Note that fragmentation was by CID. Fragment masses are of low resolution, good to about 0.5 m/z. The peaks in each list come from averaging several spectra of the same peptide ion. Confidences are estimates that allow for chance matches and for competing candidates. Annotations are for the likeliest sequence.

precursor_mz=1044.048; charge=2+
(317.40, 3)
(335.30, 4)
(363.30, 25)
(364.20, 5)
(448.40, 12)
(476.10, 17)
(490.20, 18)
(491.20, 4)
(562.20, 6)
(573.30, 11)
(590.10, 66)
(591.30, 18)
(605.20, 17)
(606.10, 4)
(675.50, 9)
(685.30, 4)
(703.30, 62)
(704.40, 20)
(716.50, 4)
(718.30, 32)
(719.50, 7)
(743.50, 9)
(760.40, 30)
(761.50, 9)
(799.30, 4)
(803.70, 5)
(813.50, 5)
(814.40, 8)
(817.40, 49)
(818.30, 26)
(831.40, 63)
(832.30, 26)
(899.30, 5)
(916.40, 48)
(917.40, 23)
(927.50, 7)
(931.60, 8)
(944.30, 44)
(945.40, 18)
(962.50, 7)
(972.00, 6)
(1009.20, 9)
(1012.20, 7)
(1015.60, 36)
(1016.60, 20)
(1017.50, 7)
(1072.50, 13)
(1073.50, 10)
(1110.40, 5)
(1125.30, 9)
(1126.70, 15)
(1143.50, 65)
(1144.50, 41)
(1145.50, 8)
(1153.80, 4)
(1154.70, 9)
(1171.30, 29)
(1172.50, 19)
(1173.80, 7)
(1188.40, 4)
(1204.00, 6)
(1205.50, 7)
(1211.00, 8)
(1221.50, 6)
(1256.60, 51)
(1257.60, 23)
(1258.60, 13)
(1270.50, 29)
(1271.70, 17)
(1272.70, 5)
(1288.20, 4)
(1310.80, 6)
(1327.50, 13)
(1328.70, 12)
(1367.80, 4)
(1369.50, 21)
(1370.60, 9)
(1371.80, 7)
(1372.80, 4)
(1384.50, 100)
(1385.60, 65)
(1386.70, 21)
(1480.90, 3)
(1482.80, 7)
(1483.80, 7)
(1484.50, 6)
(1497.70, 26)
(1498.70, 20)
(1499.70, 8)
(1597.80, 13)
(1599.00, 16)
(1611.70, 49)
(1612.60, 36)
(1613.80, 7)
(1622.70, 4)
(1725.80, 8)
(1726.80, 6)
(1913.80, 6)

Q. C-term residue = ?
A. R, arginine.

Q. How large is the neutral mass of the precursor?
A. 2086.081 Da [(m/z − 1.00728) × 2].

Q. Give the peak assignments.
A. 490.20 y4, 605.20 y5 +D, 718.30 y6 +L, 817.40 y7 +V, 916.40 y8 +V, 1015.60 y9 +V, 1143.50 y10 +Q, 1256.60 y11 +I, 1327.50 y12 +A, 1384.50 y13 +G, 1497.70 y14 +L, 1611.70 y15 +N, 931.60 y17²⁺ +HI, 363.30 b3 +Q[Gln->pyro-Glu]NH, 476.10 b4 +I, 590.10 b5 +N, 703.30 b6 +L, 760.40 b7 +G, 831.40 b8 +A, 944.30 b9 +I, 1072.50 b10 +Q, 1171.30 b11 +V, 1270.50 b12 +V, 1369.50 b13 +V, 1482.80 b14 +L, 1597.80 b15 +D, 573.30 b5-NH3, 685.30 b6-H2O, 813.50 b8-H2O, 814.40 b8-NH3, 927.50 b9-NH3, 562.20 a5, 364.20 b3+i, 491.20 y4+i, 606.10 y5+i, 704.40 b6+i, 761.50 b7+i, 818.30 y7+i, 832.30 b8+i, 917.40 y8+i, 945.40 b9+i, 1016.60 y9+i, 1073.50 b10+i, 1144.50 y10+i, 1172.50 b11+i, 1257.60 y11+i, 1271.70 b12+i, 1328.70 y12+i, 1370.60 b13+i, 1385.60 y13+i, 1483.80 b14+i, 1498.70 y14+i, 1599.00 b15+i, 1612.60 y15+i

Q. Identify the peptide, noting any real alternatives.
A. Q[Gln->pyro-Glu]NHINLGAIQVVVLDEADR, probability 0.99

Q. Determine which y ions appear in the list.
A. y4, y5, y6, y7, y8, y9, y10, y11, y12, y13, y14, y15 and y17.